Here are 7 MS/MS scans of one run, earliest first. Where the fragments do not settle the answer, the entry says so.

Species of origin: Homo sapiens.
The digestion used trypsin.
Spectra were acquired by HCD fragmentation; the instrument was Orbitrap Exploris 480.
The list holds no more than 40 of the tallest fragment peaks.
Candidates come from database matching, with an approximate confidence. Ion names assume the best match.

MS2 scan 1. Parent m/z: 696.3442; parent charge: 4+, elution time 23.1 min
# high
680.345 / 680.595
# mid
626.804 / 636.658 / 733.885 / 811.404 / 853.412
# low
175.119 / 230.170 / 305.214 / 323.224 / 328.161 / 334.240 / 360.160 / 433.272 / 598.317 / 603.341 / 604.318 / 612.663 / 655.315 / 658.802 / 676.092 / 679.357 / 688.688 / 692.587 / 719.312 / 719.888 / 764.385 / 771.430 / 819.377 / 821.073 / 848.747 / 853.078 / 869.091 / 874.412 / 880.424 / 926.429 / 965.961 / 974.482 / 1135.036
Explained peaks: y1 175.119, cleaved tag 305.214, y7-64(2+) 328.161, a1 334.240, y7(2+) 360.160, b2 433.272, b17(3+) 598.317, b4 603.341, y13-64(2+) 626.804, b18(3+) 636.658, y7-64 655.315, y13(2+) 658.802, precursor-64(4+) 680.345, precursor-64(4+) iso1 680.595, b20(3+) 688.688, y7 719.312, b14(2+) 733.885, b23(3+) 764.385, b6 771.430, y9-64 811.404, b25(3+) 821.073, y10-64 926.429, b19-17(2+) 974.482
ID: [+304.2071]-GAP[+15.9949]GPAGPRGAAGEP[+15.9949]GRDGVP[+15.9949]GGP[+15.9949]GM[+15.9949]R
Confidence: 0.40
Alternative assignments: other 0.60

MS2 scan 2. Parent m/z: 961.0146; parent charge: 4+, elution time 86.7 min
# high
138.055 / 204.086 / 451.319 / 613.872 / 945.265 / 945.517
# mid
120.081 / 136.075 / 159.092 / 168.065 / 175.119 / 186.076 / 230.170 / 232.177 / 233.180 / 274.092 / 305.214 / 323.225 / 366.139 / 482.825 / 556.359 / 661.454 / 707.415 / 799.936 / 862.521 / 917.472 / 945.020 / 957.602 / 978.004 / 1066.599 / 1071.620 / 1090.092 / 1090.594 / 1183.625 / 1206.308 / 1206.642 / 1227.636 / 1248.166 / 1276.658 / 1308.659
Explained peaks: imm F 120.081, imm W 159.092, cleaved tag 305.214, y1 451.319, b3(2+) 482.825, b4(2+) 556.359, b5(2+) 613.872, y3 661.454, y9(2+) 707.415, b9(2+) 799.936, precursor-64(4+) 945.020, y6 957.602
ID: [+304.2071]-K[+304.2071]LNFN[+0.9840]GEGEPEELM[+15.9949]VDNWRPAQPLK[+304.2071]
Confidence: 0.60
Alternative assignments: [+304.2071]-K[+304.2071]LNFN[+0.9840]GEGEP[+15.9949]EELMVDNWRPAQPLK[+304.2071] 0.25; other 0.15
Species: Homo sapiens

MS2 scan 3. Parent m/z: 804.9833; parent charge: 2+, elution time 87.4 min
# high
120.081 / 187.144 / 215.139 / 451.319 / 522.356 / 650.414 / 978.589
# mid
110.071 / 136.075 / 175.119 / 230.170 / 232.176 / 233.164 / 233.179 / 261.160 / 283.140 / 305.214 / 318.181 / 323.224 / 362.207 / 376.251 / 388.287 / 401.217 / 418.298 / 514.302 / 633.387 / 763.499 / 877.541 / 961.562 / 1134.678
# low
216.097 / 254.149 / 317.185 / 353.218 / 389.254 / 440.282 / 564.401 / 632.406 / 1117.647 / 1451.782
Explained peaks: imm F 120.081, a2 187.144, b2 215.139, TN internal 216.097, LF-28 internal 233.164, LF internal 261.160, cleaved tag 305.214, FLG internal 318.181, b3 362.207, y1 451.319, b5-18 514.302, y2 522.356, y3-18 632.406, y3-17 633.387, y3 650.414, y4 763.499, y5 877.541, y6-17 961.562, y6 978.589, y8-17 1117.647, y8 1134.678
ID: TLFLGVTNLQAK[+304.2071]
Confidence: 0.99
Alternative assignments: n/a
Monoisotopic mass: 1607.9571 Da | Species: Homo sapiens | Stretches of unproven order: T1-L2, G5-V6

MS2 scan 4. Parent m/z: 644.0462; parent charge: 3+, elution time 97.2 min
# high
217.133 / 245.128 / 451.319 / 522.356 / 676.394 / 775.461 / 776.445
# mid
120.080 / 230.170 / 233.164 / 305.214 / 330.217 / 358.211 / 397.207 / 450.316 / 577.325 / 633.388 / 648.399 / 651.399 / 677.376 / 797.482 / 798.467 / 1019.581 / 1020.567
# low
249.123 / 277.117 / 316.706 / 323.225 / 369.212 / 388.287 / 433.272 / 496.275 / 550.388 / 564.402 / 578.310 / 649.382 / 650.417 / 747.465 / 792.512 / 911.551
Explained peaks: imm F 120.080, PF-28 internal 217.133, PF internal 245.128, FQ[+0.9840]-28 internal 249.123, FQ[+0.9840] internal 277.117, cleaved tag 305.214, PFI internal 358.211, b1 433.272, y1 451.319, y2 522.356, b3 577.325, y3-18 633.388, a4 648.399, y3 651.399, b4 676.394, a5 747.465, b5 775.461, y4 798.467, y5 911.551, b7 1019.581
ID: [+304.2071]-QSGVVPFIFQ[+0.9840]AK[+304.2071]
Confidence: 0.98
Alternative assignments: n/a
Monoisotopic mass: 1929.1221 Da | Species: Homo sapiens | Stretches of unproven order: S2-G3, P6-F7

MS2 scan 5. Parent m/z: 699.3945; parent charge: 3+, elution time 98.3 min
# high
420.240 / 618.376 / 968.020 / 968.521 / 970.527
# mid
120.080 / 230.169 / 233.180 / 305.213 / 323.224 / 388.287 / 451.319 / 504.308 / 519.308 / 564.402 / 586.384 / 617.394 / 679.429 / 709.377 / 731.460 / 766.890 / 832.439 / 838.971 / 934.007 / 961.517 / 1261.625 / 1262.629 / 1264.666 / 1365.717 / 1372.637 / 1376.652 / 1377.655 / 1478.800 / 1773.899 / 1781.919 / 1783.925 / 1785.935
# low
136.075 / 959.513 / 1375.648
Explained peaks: imm F 120.080, cleaved tag 305.213, b1 420.240, y1 451.319, b2 519.308, y2 564.402, b3 618.376, y3 679.429, b4 731.460, y12(2+) 838.971, y8 1264.666, y9 1365.717, y10 1478.800
ID: [+304.2071]-DVVLTTTFVDDIK[+304.2071] + a sodium ion in place of a proton (+21.982 Da) (site open)
Confidence: 0.90
Alternative assignments: n/a
Species: Homo sapiens

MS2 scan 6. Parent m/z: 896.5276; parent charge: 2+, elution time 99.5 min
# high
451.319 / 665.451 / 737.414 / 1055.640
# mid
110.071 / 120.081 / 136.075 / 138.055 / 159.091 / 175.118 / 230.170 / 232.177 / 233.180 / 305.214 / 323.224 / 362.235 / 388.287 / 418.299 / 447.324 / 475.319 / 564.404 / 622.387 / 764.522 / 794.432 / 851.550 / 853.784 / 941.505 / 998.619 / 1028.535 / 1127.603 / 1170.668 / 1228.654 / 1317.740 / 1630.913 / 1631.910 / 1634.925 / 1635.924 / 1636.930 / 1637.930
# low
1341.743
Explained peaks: imm F 120.081, cleaved tag 305.214, b1 362.235, a2 447.324, y1 451.319, b2 475.319, y2 564.404, b3 622.387, y3 665.451, b4 737.414, y4 764.522, b5 794.432, y5 851.550, b6 941.505, y6 998.619, b7 1028.535, y7 1055.640, b8 1127.603, y8 1170.668, b9 1228.654, y9 1317.740, b10 1341.743
ID: [+304.2071]-GIFN[+0.9840]GFSVTLK[+304.2071]
Confidence: 0.99
Alternative assignments: n/a
Monoisotopic mass: 1791.0428 Da | Species: Homo sapiens | Stretches of unproven order: none

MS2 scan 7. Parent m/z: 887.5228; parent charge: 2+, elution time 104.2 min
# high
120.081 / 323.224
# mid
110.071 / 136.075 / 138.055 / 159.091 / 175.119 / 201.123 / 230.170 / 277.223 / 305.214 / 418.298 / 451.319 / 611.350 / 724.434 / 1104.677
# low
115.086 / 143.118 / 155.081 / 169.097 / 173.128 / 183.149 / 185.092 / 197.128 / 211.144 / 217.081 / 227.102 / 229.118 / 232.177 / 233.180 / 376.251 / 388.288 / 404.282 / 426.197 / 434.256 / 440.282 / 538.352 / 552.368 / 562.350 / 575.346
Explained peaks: a2 201.123, b2 229.118, cleaved tag 305.214, b5-18 426.197, y1 451.319, y2 611.350, y3 724.434, y7 1104.677
ID: DIASGLIGPLIIC[+57.0215]K[+304.2071]
Confidence: 0.80
Alternative assignments: other 0.20